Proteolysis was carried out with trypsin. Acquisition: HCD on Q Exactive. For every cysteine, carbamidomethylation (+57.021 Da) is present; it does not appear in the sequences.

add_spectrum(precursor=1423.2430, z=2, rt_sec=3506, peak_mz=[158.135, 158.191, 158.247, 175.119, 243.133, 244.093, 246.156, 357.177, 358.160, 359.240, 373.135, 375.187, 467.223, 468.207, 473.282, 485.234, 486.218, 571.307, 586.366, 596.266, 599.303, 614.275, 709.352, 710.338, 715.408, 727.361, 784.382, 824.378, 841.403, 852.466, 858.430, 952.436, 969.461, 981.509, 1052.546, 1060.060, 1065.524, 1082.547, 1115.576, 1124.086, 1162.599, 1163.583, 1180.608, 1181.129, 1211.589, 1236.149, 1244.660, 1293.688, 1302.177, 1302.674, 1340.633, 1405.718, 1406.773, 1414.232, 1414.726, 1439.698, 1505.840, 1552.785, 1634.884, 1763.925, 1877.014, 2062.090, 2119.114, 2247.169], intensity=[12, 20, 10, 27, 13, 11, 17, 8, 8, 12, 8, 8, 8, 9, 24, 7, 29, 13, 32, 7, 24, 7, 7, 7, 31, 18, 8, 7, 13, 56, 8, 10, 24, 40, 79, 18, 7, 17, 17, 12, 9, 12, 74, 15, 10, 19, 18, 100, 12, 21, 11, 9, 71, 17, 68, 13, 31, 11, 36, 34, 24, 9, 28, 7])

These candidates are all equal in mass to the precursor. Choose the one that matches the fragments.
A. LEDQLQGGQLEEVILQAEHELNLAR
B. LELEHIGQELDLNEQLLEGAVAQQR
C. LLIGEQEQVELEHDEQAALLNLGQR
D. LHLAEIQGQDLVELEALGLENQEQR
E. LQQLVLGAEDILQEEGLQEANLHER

Best fit: A

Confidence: 0.99
Marked peaks: 175.12 (y1), 246.16 (y2), 359.24 (y3), 473.28 (y4), 586.37 (y5), 715.41 (y6), 852.47 (y7), 981.51 (y8), 1052.55 (y9), 1180.61 (y10), 1293.69 (y11), 1406.77 (y12), 1505.84 (y13), 1634.88 (y14), 1763.93 (y15), 1877.01 (y16), 2062.09 (y18), 2119.11 (y19), 1060.06 (y19(2+)), 2247.17 (y20), 1124.09 (y20(2+)), 1244.66 (y22(2+)), 1302.18 (y23(2+)), 243.13 (b2), 358.16 (b3), 486.22 (b4), 599.30 (b5), 727.36 (b6), 784.38 (b7), 841.40 (b8), 969.46 (b9), 1082.55 (b10), 1211.59 (b11), 1340.63 (b12), 1439.70 (b13), 1552.79 (b14), 1162.60 (y10-18), 1163.58 (y10-17), 1115.58 (y20-17(2+)), 1236.15 (y22-17(2+)), 468.21 (b4-18), 709.35 (b6-18), 710.34 (b6-17), 824.38 (b8-17), 952.44 (b9-17), 1065.52 (b10-17), 571.31 (a5), 1414.23 (prec-18(2+)), 1414.73 (prec-17(2+)), 244.09 (int(DQ)), 357.18 (int(DQL)), 373.14 (int(EDQ)), 485.23 (int(DQLQ)), 1302.67 (y23(2+)+i)